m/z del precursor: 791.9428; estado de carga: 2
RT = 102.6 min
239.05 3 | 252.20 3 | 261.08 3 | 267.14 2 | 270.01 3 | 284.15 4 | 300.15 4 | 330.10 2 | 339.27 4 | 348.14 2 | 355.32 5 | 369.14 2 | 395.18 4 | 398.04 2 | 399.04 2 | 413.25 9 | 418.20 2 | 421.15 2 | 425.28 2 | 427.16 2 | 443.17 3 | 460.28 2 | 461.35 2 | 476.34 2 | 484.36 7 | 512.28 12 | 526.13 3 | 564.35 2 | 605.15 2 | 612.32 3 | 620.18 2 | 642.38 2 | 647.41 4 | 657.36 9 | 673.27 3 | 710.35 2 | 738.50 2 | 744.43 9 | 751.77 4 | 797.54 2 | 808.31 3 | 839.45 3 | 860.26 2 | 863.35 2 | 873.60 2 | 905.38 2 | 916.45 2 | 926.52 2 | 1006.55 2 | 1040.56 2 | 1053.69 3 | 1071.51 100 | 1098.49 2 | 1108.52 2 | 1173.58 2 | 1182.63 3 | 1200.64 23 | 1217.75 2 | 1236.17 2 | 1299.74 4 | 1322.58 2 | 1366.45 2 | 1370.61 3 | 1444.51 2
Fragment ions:
- y3, 261.08
- b3, 284.15
- y4-H2O, 330.10
- y4, 348.14
- a4, 355.32
- y5-H2O, 443.17
- y5, 461.35
- a5, 484.36
- b5, 512.28
- y7, 657.36
- b7, 710.35
- y8, 744.43
- b8, 839.45
- y11, 1071.51
- y12-H2O, 1182.63
- y12, 1200.64
- y13, 1299.74
- y14, 1370.61
Candidate peptides: {"IVAVEPTESPVLSGGK": 0.99}
PTMs: none; Elemental formula: C70H119N17O24; Theoretical neutral mass: 1581.8614 Da; Precursor mass error: +6.1 ppm; Intensity explained: 64%; Backbone bonds with an ion: 10 of 15; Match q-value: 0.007; Observed mass: 1581.871 Da

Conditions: Biological source: Leishmania donovani. The protein sample was treated with trypsin for digestion. Mass spectrometer used: LTQ Orbitrap Velos. Fragment tolerance: 0.5 m/z.